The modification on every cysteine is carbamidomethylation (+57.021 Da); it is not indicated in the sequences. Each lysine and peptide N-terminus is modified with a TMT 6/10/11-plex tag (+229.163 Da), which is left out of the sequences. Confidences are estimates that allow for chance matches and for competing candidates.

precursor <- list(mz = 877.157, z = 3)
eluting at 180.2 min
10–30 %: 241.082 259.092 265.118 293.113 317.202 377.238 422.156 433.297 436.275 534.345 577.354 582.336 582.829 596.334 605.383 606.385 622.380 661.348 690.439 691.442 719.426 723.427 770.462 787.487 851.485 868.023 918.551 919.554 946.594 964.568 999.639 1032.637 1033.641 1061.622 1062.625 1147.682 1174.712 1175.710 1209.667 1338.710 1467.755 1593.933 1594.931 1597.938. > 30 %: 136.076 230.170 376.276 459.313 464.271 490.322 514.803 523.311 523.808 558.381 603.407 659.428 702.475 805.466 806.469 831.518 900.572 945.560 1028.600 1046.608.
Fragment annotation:
376.276 y(1)
523.311 y(2)
622.380 y(3)
723.427 y(4)
851.485 y(5)
964.568 y(6)
377.238 b(1)
490.322 b(2)
603.407 b(3)
702.475 b(4)
831.518 b(5)
945.560 b(6)
1046.608 b(7)
1209.667 b(8)
1338.710 b(9)
1467.755 b(10)
459.313 y(2)-CH4SO
558.381 y(3)-CH4SO
659.428 y(4)-CH4SO
787.487 y(5)-CH4SO
900.572 y(6)-CH4SO
999.639 y(7)-CH4SO
523.808 y(7)-NH3²⁺
1028.600 b(7)-H2O
422.156 internal-YEE
136.076 immonium Y
230.170 whole tag
Match: FILVENTYEEVVLQTVM[Oxidation]K [almost certain]
Share of listed intensity explained: 58%
Cleavages seen: 16 of 17
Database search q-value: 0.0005
Protein: Protein Niban 2 (NIBAN2, Q96TA1)
Protein positions: 530-547
Neutral mass: 2628.449 Da
Stretches of unproven order: none

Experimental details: The sample derives from Homo sapiens. Experimental condition: material: lung tissue; clinical group: never-smoker lung adenocarcinoma without EGFR or ALK alteration; extract: tryptic peptides, high-pH reversed-phase fraction, global proteome; fraction: 12. Proteolytic enzyme: trypsin. Peptides were fragmented with HCD and the spectra were recorded on Q Exactive.